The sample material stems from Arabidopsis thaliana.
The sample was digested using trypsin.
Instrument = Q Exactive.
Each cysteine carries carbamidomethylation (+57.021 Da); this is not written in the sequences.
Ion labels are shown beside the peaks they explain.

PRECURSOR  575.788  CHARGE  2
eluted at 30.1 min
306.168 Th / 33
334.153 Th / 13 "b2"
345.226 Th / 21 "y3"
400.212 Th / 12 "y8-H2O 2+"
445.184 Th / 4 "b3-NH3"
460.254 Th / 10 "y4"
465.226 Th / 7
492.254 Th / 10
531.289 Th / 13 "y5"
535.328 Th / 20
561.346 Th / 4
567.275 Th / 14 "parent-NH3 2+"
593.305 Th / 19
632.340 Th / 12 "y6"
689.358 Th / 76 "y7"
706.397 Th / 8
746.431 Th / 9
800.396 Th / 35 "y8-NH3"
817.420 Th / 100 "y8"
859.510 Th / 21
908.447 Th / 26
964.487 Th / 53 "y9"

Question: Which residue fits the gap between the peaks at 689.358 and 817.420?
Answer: Gap of 128.062 observed, consistent with residue mass 128.059 for glutamine (Q).

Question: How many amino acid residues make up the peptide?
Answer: 10 residues.

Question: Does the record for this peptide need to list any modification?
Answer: No, none to report.

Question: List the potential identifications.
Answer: WFQGTADAVR (confidence 99%)